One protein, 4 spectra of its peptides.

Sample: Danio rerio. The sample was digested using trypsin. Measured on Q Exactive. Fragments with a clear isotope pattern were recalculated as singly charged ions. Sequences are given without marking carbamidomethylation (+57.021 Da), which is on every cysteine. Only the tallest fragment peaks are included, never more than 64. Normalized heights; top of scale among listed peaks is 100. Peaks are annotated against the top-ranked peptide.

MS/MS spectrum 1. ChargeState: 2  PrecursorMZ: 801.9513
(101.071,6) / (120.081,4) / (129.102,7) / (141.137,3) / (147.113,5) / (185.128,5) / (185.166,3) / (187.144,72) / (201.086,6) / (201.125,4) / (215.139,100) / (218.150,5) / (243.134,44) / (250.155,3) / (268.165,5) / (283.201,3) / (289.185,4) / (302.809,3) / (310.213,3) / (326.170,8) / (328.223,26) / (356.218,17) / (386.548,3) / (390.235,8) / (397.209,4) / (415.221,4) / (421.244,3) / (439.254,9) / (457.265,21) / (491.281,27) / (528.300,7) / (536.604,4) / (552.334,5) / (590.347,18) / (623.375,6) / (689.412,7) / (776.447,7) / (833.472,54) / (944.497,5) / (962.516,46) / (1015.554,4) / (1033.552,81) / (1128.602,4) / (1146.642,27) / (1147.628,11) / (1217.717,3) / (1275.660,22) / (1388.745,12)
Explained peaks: y1 147.113, y2 218.150, y3 289.185, y4 390.235, y5 491.281, y6 590.347, y7 689.412, y8 776.447, y9 833.472, y10 962.516, y11 1033.552, y12 1146.642, y14 1388.745, b2 215.139, b3 328.223, b4 457.265, y1-H2O 129.102, y2-NH3 201.125, y10-H2O 944.497, b3-H2O 310.213, b4-H2O 439.254, b5-H2O 552.334, b6-H2O 623.375, a2 187.144, internal LA 185.128, internal AE 201.086, internal LE 243.134, internal LLE 356.218
Call: TLLELAEGSVVTTAAK
Conf.: very strong, 99%

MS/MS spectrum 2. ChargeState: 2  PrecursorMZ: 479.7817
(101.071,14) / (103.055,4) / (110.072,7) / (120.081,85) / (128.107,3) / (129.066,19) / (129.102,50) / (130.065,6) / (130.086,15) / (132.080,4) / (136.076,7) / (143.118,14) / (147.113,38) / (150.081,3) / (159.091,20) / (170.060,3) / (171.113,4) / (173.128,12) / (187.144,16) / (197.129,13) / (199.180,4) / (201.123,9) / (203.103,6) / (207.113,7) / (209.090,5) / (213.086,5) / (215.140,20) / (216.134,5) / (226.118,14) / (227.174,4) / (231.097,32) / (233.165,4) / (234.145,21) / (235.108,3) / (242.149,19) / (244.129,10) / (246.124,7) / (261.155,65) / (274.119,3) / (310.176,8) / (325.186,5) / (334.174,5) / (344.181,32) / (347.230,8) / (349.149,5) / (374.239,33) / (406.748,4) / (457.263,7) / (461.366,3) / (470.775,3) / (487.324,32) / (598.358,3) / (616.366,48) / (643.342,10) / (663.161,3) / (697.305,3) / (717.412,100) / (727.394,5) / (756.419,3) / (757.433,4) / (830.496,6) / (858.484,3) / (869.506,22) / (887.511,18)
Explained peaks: y1 147.113, y2 261.155, y3 374.239, y4 487.324, y5 616.366, y6 717.412, y7 830.496, y8 887.511, b2 129.066, b3 242.149, y1-H2O 129.102, y1-NH3 130.086, y2-NH3 244.129, y5-H2O 598.358, y7-H2O^2+ 406.748, y8-H2O 869.506, b4-H2O 325.186, a2 101.071, prec-H2O^2+ 470.775, internal GL-CO 143.118, internal GL 171.113, internal LT-CO 187.144, internal LT-H2O 197.129, internal LL-CO 199.180, internal TE-CO 203.103, internal TE-H2O 213.086, internal LT 215.140, internal LL 227.174, internal TE 231.097, internal LTE 344.181, internal LTEL 457.263
Call: AGLTELLNK
Conf.: very strong, 99%

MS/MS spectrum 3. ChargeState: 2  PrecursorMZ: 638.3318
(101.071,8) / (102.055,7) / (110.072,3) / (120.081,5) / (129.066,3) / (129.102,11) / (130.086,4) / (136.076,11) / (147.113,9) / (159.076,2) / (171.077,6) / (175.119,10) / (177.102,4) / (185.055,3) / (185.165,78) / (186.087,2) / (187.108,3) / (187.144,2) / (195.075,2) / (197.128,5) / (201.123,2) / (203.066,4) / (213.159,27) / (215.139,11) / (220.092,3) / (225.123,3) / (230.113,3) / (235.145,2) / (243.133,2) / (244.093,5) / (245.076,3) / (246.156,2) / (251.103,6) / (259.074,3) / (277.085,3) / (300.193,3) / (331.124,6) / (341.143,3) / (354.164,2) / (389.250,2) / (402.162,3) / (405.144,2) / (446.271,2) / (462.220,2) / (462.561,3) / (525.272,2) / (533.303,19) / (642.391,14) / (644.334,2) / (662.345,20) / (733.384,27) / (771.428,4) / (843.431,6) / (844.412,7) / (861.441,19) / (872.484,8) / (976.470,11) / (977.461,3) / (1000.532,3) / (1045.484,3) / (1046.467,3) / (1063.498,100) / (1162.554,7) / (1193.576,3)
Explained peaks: y1 175.119, y3 389.250, y5 533.303, y6 662.345, y7 733.384, y8 861.441, y9 976.470, y10 1063.498, b2 213.159, b3 300.193, y6-H2O 644.334, y8-H2O 843.431, y8-NH3 844.412, y10-H2O 1045.484, y10-NH3 1046.467, b5-H2O 525.272, a2 185.165, internal SD-H2O 185.055, internal VS 187.108, internal TI-CO 187.144, internal TI-H2O 197.128, internal SD 203.066, internal TI 215.139, internal DQ 244.093, internal SDQ 331.124, internal SDQA 402.162, immonium Q 101.071, immonium E 102.055
Call: IVSDQAEGSTIR
Conf.: very strong, 99%

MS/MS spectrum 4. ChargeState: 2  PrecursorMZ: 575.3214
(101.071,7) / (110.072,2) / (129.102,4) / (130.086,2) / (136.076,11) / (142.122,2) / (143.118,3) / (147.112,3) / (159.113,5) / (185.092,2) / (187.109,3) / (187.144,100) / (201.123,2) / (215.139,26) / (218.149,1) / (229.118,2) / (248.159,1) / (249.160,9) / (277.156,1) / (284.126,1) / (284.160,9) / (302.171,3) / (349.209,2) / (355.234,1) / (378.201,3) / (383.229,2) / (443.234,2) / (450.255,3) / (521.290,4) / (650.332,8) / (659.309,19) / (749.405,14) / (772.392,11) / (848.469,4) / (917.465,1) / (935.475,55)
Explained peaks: y1 147.112, y2 248.159, y3 349.209, y4 450.255, y5 521.290, y6 650.332, y7 749.405, y8 848.469, b2 215.139, b3 302.171, y1-H2O 129.102, y1-NH3 130.086, b3-H2O 284.160, b4-H2O 383.229, a2 187.144, internal SV-CO 159.113, internal SV 187.109, internal LS 201.123, internal VE 229.118
Call: TLSVVEATTTK
Conf.: very strong, 99%

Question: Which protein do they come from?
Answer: Transforming growth factor-beta-induced protein ig-h3 (tgfbi, Q7T1R2).

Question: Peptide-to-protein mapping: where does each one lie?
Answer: TLSVVEATTTK (103-113), TLLELAEGSVVTTAAK (371-386), AGLTELLNK (518-526), IVSDQAEGSTIR (632-643).

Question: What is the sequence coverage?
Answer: The sequence coverage is 48 of 677 residues, equal to 7%.